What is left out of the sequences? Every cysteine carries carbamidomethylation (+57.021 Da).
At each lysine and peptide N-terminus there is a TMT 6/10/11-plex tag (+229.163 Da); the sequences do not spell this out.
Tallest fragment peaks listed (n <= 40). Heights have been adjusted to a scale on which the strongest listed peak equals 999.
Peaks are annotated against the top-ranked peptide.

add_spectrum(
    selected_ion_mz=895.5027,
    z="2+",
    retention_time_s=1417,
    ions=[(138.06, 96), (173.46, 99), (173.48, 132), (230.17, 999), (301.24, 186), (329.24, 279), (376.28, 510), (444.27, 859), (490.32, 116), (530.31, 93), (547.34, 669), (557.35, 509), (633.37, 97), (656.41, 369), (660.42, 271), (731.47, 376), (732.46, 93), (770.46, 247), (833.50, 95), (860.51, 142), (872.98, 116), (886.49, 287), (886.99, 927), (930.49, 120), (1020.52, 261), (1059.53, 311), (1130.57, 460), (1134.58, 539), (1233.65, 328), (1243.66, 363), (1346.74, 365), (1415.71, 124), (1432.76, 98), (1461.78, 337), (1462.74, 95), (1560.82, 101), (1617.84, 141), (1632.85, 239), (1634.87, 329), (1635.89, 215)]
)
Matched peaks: 376.28: y1 +K | 490.32: y2 +N | 547.34: y3 +G | 660.42: y4 +I | 731.47: y5 +A | 860.51: y6 +E | 1020.52: y7 +C | 1134.58: y8 +N | 1233.65: y9 +V | 1346.74: y10 +L | 329.24: b1 +V | 444.27: b2 +D | 557.35: b3 +L | 656.41: b4 +V | 770.46: b5 +N | 930.49: b6 +C | 1059.53: b7 +E | 1130.57: b8 +A | 1243.66: b9 +I | 530.31: y3-17 | 301.24: a1 | 886.49: prec-18^2+ | 886.99: prec-17^2+ | 230.17: whole tag
Potential peptides:
1. VDLVNCEAIGNK	near certain, 99%
Mods: only the fixed ones; Elemental formula: C71[13C]8H134N18[15N]2O24S; Calculated monoisotopic mass: 1788.9810 Da; Mass error: +5.5 ppm; Matched intensity: 80%; Bonds covered: 11 of 11; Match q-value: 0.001; Protein match: Right handed beta helix domain-containing protein (CHLRE_17g731500v5, A0A2K3CR08); Residues: 606-617; Observed mass: 1788.991 Da

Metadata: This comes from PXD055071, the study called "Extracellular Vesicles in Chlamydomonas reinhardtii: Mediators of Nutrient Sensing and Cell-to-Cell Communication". Biological source: Chlamydomonas reinhardtii. Protease: trypsin. Spectra were recorded on Orbitrap Fusion using HCD fragmentation.